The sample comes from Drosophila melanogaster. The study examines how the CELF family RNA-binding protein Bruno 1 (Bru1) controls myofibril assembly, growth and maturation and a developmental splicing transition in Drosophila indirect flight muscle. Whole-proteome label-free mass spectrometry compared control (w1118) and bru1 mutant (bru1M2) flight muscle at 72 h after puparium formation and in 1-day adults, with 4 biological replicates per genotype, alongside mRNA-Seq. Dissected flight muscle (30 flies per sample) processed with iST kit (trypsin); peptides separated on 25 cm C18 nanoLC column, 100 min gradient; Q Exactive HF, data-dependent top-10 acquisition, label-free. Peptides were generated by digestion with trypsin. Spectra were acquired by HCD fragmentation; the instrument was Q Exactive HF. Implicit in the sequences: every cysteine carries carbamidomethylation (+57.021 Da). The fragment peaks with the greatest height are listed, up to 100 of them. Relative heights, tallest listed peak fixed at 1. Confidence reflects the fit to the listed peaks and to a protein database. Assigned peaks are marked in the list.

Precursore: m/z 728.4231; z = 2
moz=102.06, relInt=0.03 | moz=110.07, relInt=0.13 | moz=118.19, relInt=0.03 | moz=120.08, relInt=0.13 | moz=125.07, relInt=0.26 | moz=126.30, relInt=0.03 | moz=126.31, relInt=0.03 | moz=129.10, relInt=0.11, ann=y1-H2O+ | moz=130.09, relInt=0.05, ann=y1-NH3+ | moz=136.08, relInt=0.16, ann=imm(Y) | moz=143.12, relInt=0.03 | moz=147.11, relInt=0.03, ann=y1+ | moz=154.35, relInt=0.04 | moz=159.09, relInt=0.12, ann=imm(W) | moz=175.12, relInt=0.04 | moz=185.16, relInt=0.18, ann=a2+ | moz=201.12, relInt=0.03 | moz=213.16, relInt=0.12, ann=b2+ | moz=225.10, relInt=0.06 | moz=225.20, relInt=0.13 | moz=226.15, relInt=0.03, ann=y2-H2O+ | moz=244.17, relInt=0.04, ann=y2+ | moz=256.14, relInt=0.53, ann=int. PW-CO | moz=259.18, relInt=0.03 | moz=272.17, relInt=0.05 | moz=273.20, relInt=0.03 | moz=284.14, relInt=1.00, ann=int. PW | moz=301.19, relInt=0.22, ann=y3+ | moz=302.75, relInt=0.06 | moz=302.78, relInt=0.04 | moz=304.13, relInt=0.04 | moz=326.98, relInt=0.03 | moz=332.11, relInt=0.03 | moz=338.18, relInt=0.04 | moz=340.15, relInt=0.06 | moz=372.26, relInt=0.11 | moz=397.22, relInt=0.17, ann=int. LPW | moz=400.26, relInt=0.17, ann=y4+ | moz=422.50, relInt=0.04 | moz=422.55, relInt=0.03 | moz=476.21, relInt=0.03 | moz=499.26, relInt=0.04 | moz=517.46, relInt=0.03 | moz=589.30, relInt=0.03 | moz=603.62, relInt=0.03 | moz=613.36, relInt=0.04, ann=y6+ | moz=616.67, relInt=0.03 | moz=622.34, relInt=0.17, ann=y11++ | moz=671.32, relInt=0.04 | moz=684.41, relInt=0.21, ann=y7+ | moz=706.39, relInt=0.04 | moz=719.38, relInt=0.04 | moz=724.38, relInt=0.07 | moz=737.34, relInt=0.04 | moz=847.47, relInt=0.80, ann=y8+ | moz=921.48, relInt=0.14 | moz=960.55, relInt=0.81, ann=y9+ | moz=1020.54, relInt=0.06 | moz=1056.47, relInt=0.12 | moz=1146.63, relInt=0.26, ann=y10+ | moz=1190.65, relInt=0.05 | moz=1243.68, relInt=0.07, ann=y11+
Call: VLPWIYANVVGPK (99%)
Mods: none
Elemental formula: C72H110N16O16
Calculated monoisotopic mass: 1454.8286 Da
Mass error: +2.1 ppm
Cleavages seen: 10 of 12
Taxon: Drosophila melanogaster
Order not shown by the fragments: V1-L2, N8-V9